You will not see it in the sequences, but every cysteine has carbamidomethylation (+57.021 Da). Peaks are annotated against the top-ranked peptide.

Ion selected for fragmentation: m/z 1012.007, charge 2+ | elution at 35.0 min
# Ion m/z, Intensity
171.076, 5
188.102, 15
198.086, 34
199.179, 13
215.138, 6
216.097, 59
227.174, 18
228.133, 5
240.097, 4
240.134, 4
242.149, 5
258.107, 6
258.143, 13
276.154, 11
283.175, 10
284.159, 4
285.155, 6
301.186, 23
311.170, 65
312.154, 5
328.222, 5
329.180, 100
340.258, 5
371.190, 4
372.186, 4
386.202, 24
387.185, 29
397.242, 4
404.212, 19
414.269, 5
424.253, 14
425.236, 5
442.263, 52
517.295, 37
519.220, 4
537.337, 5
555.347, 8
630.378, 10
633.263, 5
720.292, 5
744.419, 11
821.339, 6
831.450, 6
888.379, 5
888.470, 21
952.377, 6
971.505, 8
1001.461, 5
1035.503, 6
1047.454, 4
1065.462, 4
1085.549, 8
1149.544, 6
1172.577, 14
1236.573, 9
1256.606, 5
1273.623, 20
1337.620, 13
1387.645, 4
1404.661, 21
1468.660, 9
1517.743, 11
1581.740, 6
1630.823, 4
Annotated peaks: y2 +EK at 276.154, y3 +Q at 404.212, y4 +I at 517.295, y5 +I at 630.378, y6 +N at 744.419, y7 +S at 831.450, y8 +G at 888.470, y9 +M(+15.99) at 1035.503, y10 +N at 1149.544, y11 +S at 1236.573, y12 +T at 1337.620, y13 +M at 1468.660, y14 +I at 1581.740, b2 +NT at 216.097, b3 +I at 329.180, b4 +I at 442.263, b5 +I at 555.347, y2-H2O at 258.143, y3-H2O at 386.202, y3-NH3 at 387.185, y9-CH4SO at 971.505, y10-CH4SO at 1085.549, y11-CH4SO at 1172.577, y12-CH4SO at 1273.623, y13-CH4SO at 1404.661, y14-CH4SO at 1517.743, b2-H2O at 198.086, b3-H2O at 311.170, b3-NH3 at 312.154, b4-H2O at 424.253, b4-NH3 at 425.236, b5-H2O at 537.337, a2 at 188.102, a3 at 301.186, a4 at 414.269, internal-II-CO at 199.179, internal-TI at 215.138, internal-II at 227.174, internal-NI at 228.133, internal-QE-H2O at 240.097, internal-IQ at 242.149, internal-QE at 258.107, internal-TII at 328.222, internal-III at 340.258, internal-IQE at 371.190, internal-GSNI at 372.186
Suggested sequence: NTIIIMTSNM(+15.99)GSNIIQEK
Est. probability: 99%
Modified residues: oxidation on M10
Elemental formula: C84H147N23O30S2
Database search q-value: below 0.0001
Measured neutral mass: 2021.999 Da
Order not fixed by the main ion series: N1-T2, E17-K18

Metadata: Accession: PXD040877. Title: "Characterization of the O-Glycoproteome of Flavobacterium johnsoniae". The analysed material came from Flavobacterium johnsoniae UW101. Sample details: strain: UW101; material: soluble fraction; extract: SDS-PAGE gel bands, trypsin digest. Protein cleavage by trypsin. The instrument was Orbitrap Fusion Lumos.